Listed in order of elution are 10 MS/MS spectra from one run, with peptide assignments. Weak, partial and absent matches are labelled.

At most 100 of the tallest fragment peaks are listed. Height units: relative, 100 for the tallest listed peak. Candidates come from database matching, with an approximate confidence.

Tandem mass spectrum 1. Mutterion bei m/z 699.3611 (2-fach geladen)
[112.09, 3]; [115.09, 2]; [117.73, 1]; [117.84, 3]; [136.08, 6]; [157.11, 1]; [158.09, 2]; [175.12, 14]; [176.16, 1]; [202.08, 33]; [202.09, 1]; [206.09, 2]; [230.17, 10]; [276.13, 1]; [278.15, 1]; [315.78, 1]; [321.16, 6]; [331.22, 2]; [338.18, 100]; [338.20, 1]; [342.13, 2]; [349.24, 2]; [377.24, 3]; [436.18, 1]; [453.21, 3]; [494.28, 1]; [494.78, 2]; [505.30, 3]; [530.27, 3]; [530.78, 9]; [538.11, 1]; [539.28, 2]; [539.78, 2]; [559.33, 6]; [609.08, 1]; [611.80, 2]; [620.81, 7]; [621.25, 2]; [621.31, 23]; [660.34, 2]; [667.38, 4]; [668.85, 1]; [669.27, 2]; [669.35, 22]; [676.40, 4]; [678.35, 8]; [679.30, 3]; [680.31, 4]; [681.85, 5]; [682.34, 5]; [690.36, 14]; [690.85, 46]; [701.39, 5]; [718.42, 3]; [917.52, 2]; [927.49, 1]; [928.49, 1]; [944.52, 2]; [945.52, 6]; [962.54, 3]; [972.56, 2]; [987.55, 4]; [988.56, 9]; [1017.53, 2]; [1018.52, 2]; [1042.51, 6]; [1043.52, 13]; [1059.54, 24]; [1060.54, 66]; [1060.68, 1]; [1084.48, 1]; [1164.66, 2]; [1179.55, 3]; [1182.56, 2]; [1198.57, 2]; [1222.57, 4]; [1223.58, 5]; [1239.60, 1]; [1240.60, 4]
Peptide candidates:
  (tmt)-FQGRPEDYR isolated at M+1, 0.99
Formula: C59[13C]4H94N17[15N]O18 | Monoisotopic mass: 1395.7098 Da
Annotated peaks: 338.18 is y2, 1060.54 is b7+i, 1059.54 is b7, 175.12 is y1, 1043.52 is b7-17+i, 230.17 is cleaved tag, 530.78 is b7^2+i, 321.16 is y2-17, 136.08 is Imm-Y, 945.52 is b6+i, 1042.51 is b7-17, 701.39 is b4-17, 680.31 is y5+i, 718.42 is b4, 530.27 is b7^2, 505.30 is b2, 453.21 is y3, 377.24 is b1, 679.30 is y5, 112.09 is Imm-R-17, 349.24 is a1, 944.52 is b6, 342.13 is int(PED), 158.09 is y1-17, 611.80 is b8^2, 928.49 is b6-17+i, 436.18 is y3-17, 157.11 is y1-18, 927.49 is b6-17

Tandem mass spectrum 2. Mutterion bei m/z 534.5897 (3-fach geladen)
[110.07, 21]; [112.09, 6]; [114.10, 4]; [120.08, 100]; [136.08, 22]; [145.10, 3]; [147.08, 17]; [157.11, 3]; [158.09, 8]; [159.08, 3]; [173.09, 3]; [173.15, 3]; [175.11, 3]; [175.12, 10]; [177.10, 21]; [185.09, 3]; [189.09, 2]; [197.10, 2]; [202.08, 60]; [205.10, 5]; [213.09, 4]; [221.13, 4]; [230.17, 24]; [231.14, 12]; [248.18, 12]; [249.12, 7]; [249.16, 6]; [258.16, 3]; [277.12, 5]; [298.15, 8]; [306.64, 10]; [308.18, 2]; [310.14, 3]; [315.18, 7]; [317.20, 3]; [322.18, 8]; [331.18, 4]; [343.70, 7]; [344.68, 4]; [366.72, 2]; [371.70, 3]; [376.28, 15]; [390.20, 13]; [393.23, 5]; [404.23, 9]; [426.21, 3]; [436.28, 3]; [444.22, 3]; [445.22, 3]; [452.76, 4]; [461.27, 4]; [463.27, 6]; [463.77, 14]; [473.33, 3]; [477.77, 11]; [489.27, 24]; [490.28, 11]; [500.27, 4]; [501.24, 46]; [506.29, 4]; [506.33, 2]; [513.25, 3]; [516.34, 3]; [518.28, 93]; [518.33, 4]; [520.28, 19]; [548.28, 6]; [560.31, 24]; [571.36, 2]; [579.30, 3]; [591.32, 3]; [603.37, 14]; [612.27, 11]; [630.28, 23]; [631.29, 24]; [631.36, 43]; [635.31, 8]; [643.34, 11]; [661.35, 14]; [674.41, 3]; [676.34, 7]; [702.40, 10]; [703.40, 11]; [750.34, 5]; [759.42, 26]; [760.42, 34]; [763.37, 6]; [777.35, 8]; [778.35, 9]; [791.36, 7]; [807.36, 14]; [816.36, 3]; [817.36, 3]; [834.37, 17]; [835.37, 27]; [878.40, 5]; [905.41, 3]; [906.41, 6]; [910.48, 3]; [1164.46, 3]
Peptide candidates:
  (tmt)-SSNLAGFEGEM(ox)GR isolated at M+2, 0.90
Formula: C63[13C]4H107N18[15N]O24S | Monoisotopic mass: 1598.7562 Da
Annotated peaks: 120.08 is Imm-F, 518.28 is b3, 501.24 is y5-64, 631.36 is b4, 760.42 is b6+i, 835.37 is y8-64+i, 759.42 is b6, 230.17 is cleaved tag, 631.29 is y6-64+i, 630.28 is y6-64, 834.37 is y8-64, 603.37 is a4, 703.40 is b5+i, 490.28 is a3, 702.40 is b5, 175.12 is y1, 778.35 is y7-64+i, 404.23 is b2, 158.09 is y1-17, 777.35 is y7-64, 315.18 is y3-64, 112.09 is Imm-R-17, 906.41 is y9-64+i, 500.27 is b3-18, 317.20 is b1, 444.22 is y4-64, 157.11 is y1-18, 905.41 is y9-64

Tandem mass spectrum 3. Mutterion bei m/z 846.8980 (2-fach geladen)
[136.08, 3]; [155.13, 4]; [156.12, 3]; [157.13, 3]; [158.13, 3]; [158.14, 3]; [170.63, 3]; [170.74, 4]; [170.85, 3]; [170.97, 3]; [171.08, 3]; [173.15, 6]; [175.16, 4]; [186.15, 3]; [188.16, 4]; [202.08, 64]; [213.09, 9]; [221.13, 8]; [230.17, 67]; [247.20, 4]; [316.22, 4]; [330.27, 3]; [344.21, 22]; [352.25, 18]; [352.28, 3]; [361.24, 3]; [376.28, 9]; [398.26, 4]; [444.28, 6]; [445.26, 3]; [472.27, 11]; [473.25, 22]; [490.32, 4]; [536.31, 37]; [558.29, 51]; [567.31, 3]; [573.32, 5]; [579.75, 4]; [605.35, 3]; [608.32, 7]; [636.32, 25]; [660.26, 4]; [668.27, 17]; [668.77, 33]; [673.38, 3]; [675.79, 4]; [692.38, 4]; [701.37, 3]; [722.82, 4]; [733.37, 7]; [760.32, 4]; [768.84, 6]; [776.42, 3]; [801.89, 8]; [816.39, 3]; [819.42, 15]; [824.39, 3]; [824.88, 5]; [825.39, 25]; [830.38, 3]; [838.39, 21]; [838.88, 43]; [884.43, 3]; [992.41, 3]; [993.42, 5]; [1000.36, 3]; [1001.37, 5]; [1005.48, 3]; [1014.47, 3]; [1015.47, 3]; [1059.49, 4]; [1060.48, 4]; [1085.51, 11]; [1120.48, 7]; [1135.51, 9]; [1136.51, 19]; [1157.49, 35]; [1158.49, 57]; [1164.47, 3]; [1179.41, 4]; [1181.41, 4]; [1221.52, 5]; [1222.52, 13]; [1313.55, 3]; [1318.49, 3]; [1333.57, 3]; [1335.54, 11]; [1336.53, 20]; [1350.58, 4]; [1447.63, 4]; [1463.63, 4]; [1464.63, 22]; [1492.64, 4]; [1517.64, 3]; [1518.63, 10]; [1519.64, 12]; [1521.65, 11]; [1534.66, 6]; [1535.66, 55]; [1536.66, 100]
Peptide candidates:
  (tmt)-NQTGAGMMDC(cam)K(tmt) + a sodium ion in place of a proton (+21.982 Da) (site open), 0.40
Annotated peaks: 230.17 is cleaved tag, 536.31 is y2, 1157.49 is b9, 344.21 is b1, 472.27 is b2, 376.28 is y1, 1120.48 is y8, 444.28 is a2, 573.32 is b3, 1221.52 is y9, 316.22 is a1, 992.41 is y6, 701.37 is b5

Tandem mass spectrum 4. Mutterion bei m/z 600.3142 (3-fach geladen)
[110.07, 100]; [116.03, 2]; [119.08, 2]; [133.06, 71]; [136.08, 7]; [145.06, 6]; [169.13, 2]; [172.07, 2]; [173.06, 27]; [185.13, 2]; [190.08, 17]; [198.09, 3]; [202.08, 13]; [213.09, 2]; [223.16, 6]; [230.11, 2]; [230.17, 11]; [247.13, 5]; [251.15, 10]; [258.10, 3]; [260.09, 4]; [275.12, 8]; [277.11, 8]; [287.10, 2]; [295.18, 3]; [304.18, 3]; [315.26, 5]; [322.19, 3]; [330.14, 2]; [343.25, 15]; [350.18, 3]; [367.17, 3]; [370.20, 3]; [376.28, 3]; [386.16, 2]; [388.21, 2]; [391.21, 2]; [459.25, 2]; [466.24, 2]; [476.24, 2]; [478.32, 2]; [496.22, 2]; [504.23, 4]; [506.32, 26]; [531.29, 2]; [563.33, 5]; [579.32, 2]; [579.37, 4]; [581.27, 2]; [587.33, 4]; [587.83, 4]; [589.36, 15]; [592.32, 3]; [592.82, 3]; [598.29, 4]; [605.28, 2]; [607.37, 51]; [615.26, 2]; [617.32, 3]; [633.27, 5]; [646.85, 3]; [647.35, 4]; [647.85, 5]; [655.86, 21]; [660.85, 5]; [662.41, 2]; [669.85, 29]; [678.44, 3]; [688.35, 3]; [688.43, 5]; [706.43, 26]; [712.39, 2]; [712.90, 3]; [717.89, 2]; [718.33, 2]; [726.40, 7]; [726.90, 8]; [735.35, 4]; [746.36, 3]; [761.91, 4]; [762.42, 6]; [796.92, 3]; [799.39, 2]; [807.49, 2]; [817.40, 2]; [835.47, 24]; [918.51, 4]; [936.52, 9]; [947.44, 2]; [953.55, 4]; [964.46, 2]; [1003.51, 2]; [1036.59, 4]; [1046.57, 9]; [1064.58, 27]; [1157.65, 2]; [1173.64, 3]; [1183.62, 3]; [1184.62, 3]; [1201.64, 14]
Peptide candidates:
  (tmt)-LYTVETQHHLASGN, 0.99
Formula: C76[13C]4H124N21[15N]O25 | Monoisotopic mass: 1797.9213 Da
Annotated peaks: 110.07 is Imm-H, 133.06 is y1, 607.37 is b3, 669.85 is b9^2, 173.06 is y2-17, 1064.58 is b7, 506.32 is b2, 706.43 is b4, 835.47 is b5, 190.08 is y2, 589.36 is b3-18, 343.25 is b1, 1201.64 is b8, 230.17 is cleaved tag, 251.15 is int(HL), 1046.57 is b7-18, 936.52 is b6, 277.11 is y3, 275.12 is int(HH), 726.90 is b10^2+i, 726.40 is b10^2, 136.08 is Imm-Y, 223.16 is int(HL-28), 145.06 is int(SG), 762.42 is b11^2+i, 247.13 is int(HH-28), 315.26 is a1, 660.85 is b9-18^2, 688.43 is b4-18, 598.29 is y6, 579.37 is a3, 504.23 is int(TQHH), 918.51 is b6-18, 260.09 is y3-17, 761.91 is b11^2, 1036.59 is a7, 735.35 is y7, 678.44 is a4, 1184.62 is b8-17, 1173.64 is a8, 592.82 is b8-18^2+i, 367.17 is int(TQH), 796.92 is b12-17^2, 592.32 is b8-18^2, 322.19 is int(HLA), 1183.62 is b8-18, 116.03 is y1-17, 388.21 is int(HHL), 478.32 is a2, 172.07 is y2-18, 330.14 is y4-18, 581.27 is y6-17, 718.33 is y7-17, 964.46 is y9, 185.13 is int(LA), 496.22 is int(ETQH), 947.44 is y9-17, 230.11 is int(TQ), 459.25 is int(HHLA)

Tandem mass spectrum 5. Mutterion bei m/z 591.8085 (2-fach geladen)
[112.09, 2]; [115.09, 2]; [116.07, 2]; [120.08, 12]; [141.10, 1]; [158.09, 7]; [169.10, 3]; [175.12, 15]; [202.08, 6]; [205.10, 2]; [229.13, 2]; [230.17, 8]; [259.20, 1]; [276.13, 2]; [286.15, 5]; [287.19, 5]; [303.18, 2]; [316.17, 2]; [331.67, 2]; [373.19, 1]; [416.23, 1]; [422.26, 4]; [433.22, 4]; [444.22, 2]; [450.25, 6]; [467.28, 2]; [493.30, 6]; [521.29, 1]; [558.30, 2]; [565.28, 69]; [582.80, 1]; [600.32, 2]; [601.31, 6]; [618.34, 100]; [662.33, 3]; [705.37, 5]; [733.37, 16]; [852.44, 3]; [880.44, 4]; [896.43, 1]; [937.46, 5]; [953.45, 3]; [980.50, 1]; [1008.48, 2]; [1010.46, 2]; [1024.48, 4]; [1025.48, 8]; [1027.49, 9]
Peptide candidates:
  (tmt)-GYDPAFGAR, 0.99
Formula: C51[13C]4H80N13[15N]O15 | Monoisotopic mass: 1181.6032 Da
Annotated peaks: 618.34 is y6, 565.28 is b3, 733.37 is b5, 175.12 is y1, 120.08 is Imm-F, 230.17 is cleaved tag, 158.09 is y1-17, 601.31 is y6-17, 450.25 is b2, 286.15 is y3-17, 287.19 is b1, 705.37 is a5, 937.46 is b7, 433.22 is y4-17, 422.26 is a2, 880.44 is b6, 169.10 is int(PA), 852.44 is a6, 662.33 is b4, 229.13 is y2-17, 316.17 is int(PAF), 112.09 is Imm-R-17, 444.22 is int(PAFGA), 303.18 is y3, 205.10 is int(FG), 276.13 is int(AFG), 373.19 is int(PAFG), 521.29 is y5, 259.20 is a1, 582.80 is precursor-18^2, 141.10 is int(PA-28), 896.43 is y8

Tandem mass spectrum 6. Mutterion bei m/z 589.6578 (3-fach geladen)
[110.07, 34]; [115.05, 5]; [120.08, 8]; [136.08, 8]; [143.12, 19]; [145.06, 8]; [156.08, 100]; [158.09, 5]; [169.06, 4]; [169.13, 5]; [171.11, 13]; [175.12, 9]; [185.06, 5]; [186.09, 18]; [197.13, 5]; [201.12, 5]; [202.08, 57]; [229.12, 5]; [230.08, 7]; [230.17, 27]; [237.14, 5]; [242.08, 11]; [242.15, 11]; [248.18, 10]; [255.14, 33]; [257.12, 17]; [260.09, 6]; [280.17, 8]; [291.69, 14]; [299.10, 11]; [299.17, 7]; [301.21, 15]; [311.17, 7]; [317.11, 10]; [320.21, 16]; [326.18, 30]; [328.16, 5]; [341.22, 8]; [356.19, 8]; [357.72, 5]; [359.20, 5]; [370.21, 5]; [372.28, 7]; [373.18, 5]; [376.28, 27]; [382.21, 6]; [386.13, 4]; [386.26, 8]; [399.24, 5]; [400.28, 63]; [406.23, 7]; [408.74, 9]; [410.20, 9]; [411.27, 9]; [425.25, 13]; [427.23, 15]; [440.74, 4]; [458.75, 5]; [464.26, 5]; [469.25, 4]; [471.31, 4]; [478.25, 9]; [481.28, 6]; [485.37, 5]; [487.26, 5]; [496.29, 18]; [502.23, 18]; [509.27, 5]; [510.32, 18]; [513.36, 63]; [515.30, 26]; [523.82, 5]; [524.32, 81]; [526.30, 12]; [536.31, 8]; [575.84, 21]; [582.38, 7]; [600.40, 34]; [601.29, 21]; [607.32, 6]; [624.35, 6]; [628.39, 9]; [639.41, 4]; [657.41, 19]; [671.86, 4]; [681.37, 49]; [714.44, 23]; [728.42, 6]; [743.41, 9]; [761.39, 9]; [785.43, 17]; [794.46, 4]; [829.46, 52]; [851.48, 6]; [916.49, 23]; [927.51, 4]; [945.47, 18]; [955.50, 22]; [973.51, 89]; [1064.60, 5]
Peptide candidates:
  (tmt)-AVISGGDSGIGQAVAVH, 0.99
Formula: C73[13C]4H128N21[15N]O25 | Monoisotopic mass: 1765.9526 Da
Annotated peaks: 156.08 is y1, 973.51 is b9, 513.36 is b3, 400.28 is b2, 829.46 is b7, 681.37 is y7, 110.07 is Imm-H, 600.40 is b4, 255.14 is y2, 326.18 is y3, 230.17 is cleaved tag, 714.44 is b6, 916.49 is b8, 955.50 is b9-18, 657.41 is b5, 143.12 is int(GI-28), 496.29 is y5, 186.09 is int(GQ), 257.12 is int(GQA), 301.21 is b1, 425.25 is y4, 171.11 is int(GI), 242.08 is int(GDS-18), 242.15 is int(AVA), 317.11 is int(SGGD), 356.19 is int(GIGQ), 341.22 is int(AVAV), 145.06 is int(SG), 230.08 is int(GGD), 372.28 is a2, 299.17 is int(IGQ), 582.38 is b4-18, 607.32 is y6-17, 260.09 is int(GDS), 851.48 is y9, 158.09 is int(GQ-28), 370.21 is int(IGQA), 237.14 is y2-18, 201.12 is int(IS), 485.37 is a3, 115.05 is int(GG), 794.46 is y8, 639.41 is b5-18

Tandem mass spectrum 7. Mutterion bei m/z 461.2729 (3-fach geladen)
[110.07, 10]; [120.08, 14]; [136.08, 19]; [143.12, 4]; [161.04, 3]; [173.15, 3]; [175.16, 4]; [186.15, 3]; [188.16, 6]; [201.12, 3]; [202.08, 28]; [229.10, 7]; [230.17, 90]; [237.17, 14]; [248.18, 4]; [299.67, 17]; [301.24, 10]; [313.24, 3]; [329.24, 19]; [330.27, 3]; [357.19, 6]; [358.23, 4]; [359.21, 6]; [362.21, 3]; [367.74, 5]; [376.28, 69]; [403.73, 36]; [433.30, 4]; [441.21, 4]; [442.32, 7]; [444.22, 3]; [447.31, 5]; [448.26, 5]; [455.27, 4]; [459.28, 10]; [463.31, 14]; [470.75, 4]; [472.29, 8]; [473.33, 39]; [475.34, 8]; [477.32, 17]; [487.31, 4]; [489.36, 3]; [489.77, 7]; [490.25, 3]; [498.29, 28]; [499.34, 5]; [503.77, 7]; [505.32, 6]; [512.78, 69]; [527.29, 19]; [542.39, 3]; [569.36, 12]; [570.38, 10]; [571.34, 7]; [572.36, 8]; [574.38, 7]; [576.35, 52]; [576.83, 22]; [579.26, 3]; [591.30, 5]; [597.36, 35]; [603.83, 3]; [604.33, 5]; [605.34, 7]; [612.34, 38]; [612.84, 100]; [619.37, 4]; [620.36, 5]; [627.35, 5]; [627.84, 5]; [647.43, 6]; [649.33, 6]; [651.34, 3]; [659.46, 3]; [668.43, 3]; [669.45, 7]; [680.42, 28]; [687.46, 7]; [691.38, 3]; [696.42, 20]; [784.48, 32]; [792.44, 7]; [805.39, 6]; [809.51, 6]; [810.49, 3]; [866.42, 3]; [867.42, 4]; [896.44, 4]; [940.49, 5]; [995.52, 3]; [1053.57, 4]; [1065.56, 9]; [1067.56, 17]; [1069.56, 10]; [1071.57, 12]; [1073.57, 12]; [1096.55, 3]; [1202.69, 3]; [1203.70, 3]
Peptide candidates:
  (tmt)-VLGAVDAEK(tmt) with a sodium ion in place of a proton (+21.982 Da); the site is not settled, 0.90
Annotated peaks: 230.17 is cleaved tag, 376.28 is y1, 576.35 is y3, 527.29 is y8^2, 329.24 is b1, 301.24 is a1, 570.38 is b4, 442.32 is b2, 669.45 is b5, 505.32 is y2, 357.19 is y4^2, 940.49 is y7, 499.34 is b3, 455.27 is precursor-18^3, 470.75 is y7^2, 1053.57 is y8, 487.31 is y2-18, 542.39 is a4

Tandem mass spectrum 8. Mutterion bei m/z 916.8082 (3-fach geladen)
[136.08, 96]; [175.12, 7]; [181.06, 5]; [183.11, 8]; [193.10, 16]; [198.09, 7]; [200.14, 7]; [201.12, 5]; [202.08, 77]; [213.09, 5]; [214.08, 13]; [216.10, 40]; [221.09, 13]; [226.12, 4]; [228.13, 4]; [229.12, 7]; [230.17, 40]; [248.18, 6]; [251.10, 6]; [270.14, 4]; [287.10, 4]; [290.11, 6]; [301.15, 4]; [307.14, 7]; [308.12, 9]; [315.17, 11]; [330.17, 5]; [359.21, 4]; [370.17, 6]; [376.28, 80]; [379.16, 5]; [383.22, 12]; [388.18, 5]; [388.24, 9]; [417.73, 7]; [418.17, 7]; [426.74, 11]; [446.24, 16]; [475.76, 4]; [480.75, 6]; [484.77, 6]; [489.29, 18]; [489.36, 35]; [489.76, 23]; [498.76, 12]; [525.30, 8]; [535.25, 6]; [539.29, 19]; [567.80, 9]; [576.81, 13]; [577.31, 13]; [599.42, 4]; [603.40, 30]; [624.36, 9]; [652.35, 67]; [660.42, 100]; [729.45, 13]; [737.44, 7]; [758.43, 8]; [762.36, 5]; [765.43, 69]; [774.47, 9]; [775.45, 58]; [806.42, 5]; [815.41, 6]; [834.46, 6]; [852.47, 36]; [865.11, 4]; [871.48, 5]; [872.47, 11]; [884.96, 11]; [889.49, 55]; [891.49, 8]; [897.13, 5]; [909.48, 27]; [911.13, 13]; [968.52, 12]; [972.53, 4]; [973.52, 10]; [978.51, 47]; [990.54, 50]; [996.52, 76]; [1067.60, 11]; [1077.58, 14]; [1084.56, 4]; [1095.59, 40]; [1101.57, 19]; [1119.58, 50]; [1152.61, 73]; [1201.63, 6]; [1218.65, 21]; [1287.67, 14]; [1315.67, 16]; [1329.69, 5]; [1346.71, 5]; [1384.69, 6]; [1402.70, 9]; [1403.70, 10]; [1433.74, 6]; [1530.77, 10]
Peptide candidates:
  (tmt)-GTTYLSGSVGYSQVETNN(deam)GNLK(tmt), 0.98
Formula: C113[13C]8H192N28[15N]2O42 | Monoisotopic mass: 2747.4019 Da
Annotated peaks: 660.42 is y4, 136.08 is Imm-Y, 376.28 is y1, 996.52 is b8, 1152.61 is b10, 765.43 is b5, 652.35 is b4, 775.45 is y5, 889.49 is y6, 1119.58 is y8, 990.54 is y7, 978.51 is b8-18, 1095.59 is b9, 230.17 is cleaved tag, 216.10 is int(SQ), 852.47 is b6, 489.36 is y2, 603.40 is y3, 909.48 is b7, 1218.65 is y9, 1101.57 is y8-18, 489.29 is b3, 1315.67 is b11, 193.10 is int(GY-28), 1077.58 is b9-18, 1287.67 is a11, 911.13 is precursor-17^3, 221.09 is int(GY), 968.52 is a8, 315.17 is int(SQV), 1067.60 is a9, 872.47 is y6-17, 1530.77 is b13, 973.52 is y7-17, 1403.70 is b12+i, 1402.70 is b12, 388.24 is b2, 624.36 is a4, 308.12 is int(GYS), 758.43 is y5-17, 183.11 is int(LS-18), 200.14 is int(QV-28), 198.09 is int(SQ-18), 229.12 is int(VE), 737.44 is a5, 251.10 is int(YS), 1433.74 is y11, 1384.69 is b12-18, 290.11 is int(GYS-18), 1201.63 is y9-17, 834.46 is b6-18, 379.16 is int(YSQ), 1329.69 is y10-17, 201.12 is int(LS), 1346.71 is y10, 330.17 is int(VET), 287.10 is int(NN(deam)G), 301.15 is int(GSVG), 972.53 is y7-18, 228.13 is int(QV)

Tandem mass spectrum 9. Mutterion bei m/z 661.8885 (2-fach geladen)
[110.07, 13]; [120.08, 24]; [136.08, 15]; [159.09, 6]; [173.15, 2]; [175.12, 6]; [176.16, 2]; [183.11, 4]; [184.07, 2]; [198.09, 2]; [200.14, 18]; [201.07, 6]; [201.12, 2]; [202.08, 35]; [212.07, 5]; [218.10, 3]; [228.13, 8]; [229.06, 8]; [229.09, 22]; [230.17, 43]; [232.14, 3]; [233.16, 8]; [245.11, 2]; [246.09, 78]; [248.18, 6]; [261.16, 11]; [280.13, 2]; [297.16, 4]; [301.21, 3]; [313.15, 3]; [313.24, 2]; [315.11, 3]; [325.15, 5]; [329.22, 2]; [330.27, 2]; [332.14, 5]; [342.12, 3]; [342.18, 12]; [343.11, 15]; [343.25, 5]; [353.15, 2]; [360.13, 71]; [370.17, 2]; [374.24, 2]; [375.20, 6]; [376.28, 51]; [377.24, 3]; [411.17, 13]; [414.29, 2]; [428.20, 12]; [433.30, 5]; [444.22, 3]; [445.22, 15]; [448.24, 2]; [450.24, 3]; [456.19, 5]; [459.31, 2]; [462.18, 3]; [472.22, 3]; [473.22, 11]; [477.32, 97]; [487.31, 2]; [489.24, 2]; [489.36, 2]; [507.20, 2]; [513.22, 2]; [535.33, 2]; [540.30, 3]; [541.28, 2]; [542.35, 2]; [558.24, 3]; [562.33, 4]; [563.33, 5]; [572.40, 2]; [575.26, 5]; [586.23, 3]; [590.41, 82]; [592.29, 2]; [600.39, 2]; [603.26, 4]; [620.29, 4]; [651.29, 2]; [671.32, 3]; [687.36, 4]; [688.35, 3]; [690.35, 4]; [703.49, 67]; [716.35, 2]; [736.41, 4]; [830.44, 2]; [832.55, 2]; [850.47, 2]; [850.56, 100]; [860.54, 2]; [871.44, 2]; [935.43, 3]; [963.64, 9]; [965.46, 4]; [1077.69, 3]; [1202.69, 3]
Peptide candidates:
  MNNIFLITK(tmt), 0.99
Formula: C58[13C]4H104N13[15N]O15S | Monoisotopic mass: 1321.7631 Da
Annotated peaks: 850.56 is y5, 477.32 is y2, 590.41 is y3, 246.09 is b2, 360.13 is b3, 703.49 is y4, 376.28 is y1, 230.17 is cleaved tag, 120.08 is Imm-F, 229.09 is int(NN), 200.14 is int(NI-28), 343.11 is b3-17, 445.22 is a4, 342.18 is int(NNI), 261.16 is int(IF), 473.22 is b4, 963.64 is y6, 229.06 is b2-17, 228.13 is int(NI), 233.16 is int(IF-28), 375.20 is int(NIF), 456.19 is b4-17, 332.14 is a3, 603.26 is b5-17, 620.29 is b5, 342.12 is b3-18, 1077.69 is y7, 218.10 is a2, 832.55 is y5-18, 592.29 is a5, 489.24 is int(NNIF), 716.35 is b6-17, 459.31 is y2-18, 572.40 is y3-18, 374.24 is int(IFL)

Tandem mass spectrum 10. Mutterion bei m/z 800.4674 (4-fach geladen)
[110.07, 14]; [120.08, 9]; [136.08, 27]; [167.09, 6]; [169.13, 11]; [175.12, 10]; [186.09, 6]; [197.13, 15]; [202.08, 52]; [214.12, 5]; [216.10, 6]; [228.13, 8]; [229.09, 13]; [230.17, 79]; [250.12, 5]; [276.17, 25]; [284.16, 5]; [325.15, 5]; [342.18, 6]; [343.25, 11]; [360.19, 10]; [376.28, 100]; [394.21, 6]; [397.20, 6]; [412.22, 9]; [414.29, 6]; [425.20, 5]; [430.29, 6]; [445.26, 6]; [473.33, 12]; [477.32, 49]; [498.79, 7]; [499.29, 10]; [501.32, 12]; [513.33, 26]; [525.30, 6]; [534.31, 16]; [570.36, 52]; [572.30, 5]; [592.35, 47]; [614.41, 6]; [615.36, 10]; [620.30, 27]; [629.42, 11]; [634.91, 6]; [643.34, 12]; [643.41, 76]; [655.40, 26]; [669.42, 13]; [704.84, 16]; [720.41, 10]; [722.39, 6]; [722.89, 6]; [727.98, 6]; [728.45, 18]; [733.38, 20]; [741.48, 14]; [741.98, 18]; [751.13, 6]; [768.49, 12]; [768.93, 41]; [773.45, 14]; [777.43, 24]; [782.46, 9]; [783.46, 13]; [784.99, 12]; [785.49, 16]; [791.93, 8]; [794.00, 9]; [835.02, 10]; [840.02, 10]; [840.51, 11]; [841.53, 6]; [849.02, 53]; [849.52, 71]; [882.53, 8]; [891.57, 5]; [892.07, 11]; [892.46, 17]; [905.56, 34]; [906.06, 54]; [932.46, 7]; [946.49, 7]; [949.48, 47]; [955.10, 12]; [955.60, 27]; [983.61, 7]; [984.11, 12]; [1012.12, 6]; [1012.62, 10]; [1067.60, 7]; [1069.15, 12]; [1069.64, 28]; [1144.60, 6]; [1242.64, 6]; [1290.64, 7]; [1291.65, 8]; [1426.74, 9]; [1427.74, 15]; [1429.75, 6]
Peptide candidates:
  (tmt)-LASINLSK(tmt)PVSQIVGGNLGN(deam)GQDTK(tmt), 0.90
Formula: C131[13C]12H243N34[15N]3O44 | Monoisotopic mass: 3197.8228 Da
Annotated peaks: 376.28 is y1, 230.17 is cleaved tag, 643.41 is b8^2, 849.52 is b12^2+i, 906.06 is b13^2+i, 849.02 is b12^2, 477.32 is y2, 949.48 is y7, 592.35 is y3, 905.56 is b13^2, 1069.64 is b17^2+i, 955.60 is b14^2+i, 777.43 is y5, 728.45 is b5, 741.98 is b10^2+i, 892.46 is y6, 785.49 is b11^2+i, 741.48 is b10^2, 229.09 is int(GGN), 784.99 is b11^2, 473.33 is a3, 984.11 is b15^2+i, 1069.15 is b17^2, 955.10 is b14^2, 501.32 is b3, 840.51 is b12-17^2, 343.25 is b1, 1012.62 is b16^2+i, 720.41 is y4, 840.02 is b12-18^2, 412.22 is int(PVSQ), 1291.65 is y11+i, 932.46 is y7-17, 1290.64 is y11, 983.61 is b15^2, 1012.12 is b16^2, 414.29 is b2, 525.30 is int(PVSQI), 841.53 is b6, 614.41 is b4, 342.18 is int(GGNL), 284.16 is int(PVS), 214.12 is int(VGG)

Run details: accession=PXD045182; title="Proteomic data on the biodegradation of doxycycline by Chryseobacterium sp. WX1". The origin of the sample is Chryseobacterium sp. P567. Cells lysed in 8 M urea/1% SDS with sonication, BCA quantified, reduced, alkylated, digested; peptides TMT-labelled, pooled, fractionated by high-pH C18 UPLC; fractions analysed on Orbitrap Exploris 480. Conditions of this sample: strain: WX1; material: cells; time: 24 h; medium: doxycycline degradation medium. Enzyme used for proteolysis: trypsin. Fragmentation: HCD; instrument: Orbitrap Exploris 480.